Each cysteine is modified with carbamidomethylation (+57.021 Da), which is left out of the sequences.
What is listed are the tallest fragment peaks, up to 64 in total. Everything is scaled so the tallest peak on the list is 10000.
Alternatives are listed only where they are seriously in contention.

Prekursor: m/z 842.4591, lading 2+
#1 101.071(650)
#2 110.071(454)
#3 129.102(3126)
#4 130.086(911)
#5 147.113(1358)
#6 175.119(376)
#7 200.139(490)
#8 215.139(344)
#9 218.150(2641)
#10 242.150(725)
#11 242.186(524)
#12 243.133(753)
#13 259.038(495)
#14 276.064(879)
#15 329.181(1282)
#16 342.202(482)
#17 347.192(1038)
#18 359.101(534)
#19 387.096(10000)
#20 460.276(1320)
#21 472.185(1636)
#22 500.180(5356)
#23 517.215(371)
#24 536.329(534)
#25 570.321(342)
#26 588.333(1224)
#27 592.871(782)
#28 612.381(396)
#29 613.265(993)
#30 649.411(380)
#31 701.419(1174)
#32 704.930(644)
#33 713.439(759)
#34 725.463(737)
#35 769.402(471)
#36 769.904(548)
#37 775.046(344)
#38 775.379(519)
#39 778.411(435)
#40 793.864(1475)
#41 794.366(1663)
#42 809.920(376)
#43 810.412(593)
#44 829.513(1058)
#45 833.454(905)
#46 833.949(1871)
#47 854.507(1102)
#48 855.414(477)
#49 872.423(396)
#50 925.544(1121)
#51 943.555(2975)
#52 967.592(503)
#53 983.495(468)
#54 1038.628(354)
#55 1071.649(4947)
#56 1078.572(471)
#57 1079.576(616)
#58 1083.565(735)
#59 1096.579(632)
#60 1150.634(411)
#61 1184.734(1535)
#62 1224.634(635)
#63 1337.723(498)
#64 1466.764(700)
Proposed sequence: CDQ[Ammonia-loss]LIKNKIQLEAK (0.75)
Precursor neutral mass: 1682.904 Da
Ions assigned: 387.096 [b3]; 500.180 [b4]; 1071.649 [y9]; 129.102 [y1-H2O]; 943.555 [y8]; 218.150 [y2]; 833.949 [prec-NH3^2]; 472.185 [a4]; 1184.734 [y10]; 147.113 [y1]; 460.276 [y4]; 329.181 [y3-H2O]; 588.333 [y5]; 701.419 [y6]; 925.544 [y8-H2O]; 829.513 [y7]; 347.192 [y3]; 613.265 [b5]; 130.086 [y1-NH3]; 833.454 [prec-H2O^2]; 276.064 [b2]; 592.871 [y10^2]; 243.133 [internal-LE]; 242.150 [internal-IQ]; 1466.764 [b12]; 101.071 [Q immonium]; 704.930 [y12^2]; 1224.634 [b10]; 1096.579 [b9]; 1079.576 [b9-H2O M+1]; 769.904 [b13^2 M+1]; 359.101 [a3]; 536.329 [y9^2]; 242.186 [internal-IK]; 1337.723 [b11]; 200.139 [y2-H2O]; 769.402 [b13^2]; 1078.572 [b9-H2O]; 983.495 [b8]; 649.411 [y11^2]; 215.139 [internal-LE-CO]; 570.321 [y5-H2O]

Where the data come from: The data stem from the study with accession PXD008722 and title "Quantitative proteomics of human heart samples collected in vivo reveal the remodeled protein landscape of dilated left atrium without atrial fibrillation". Taxon: Homo sapiens. Conditions of this sample: material: right atrium biopsy; clinical group: mitral valve regurgitation; fraction: 11. Proteins were cut into peptides with trypsin. Acquisition: HCD on Q Exactive.